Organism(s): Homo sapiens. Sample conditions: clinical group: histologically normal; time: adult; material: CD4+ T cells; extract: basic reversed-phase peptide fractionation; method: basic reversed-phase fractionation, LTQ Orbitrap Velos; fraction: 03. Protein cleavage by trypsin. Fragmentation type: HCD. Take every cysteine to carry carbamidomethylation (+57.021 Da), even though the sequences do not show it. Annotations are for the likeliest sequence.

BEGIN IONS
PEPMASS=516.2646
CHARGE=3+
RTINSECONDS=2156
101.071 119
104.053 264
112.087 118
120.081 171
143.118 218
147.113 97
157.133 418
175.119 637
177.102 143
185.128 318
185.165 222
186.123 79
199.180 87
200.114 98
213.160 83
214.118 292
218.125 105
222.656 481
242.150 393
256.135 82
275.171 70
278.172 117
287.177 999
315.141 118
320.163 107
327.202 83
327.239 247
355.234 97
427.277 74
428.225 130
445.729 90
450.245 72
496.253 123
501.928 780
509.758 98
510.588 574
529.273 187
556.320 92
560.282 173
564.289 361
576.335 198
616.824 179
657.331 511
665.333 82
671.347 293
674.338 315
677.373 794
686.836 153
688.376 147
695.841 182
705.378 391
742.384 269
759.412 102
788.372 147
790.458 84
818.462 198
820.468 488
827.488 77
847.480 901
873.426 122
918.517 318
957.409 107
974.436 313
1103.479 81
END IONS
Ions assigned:
101.071 Imm-Q
104.053 Imm-M
112.087 Imm-R-NH3
175.119 y1
200.114 b1
222.656 y3++
256.135 b4-H2O++
278.172 y4-H2O++
287.177 y4++
315.141 b2
320.163 b5-H2O++
427.277 y3-NH3
428.225 b3
445.729 y7++
509.758 y8++
510.588 parent-NH3+++
529.273 b4
556.320 y4-NH3
560.282 y9++
616.824 y10++
657.331 b5
665.333 y11-H2O++
671.347 y5-NH3
674.338 y11++
686.836 b11++
688.376 y5
742.384 y6-NH3
759.412 y6
788.372 b6
873.426 y7-NH3
957.409 b8-NH3
974.436 b8
1103.479 b9
Ranked matches:
1) (+43.01)-RDLTQMADELRR, 99%
Elemental formula: C61H107N23O22S | Protein match: N-alpha-acetyltransferase 10 (NAA10, P41227) | Protein positions: 149-160 | Observed mass: 1545.772 Da | Residues whose order the peaks leave open: L10-R11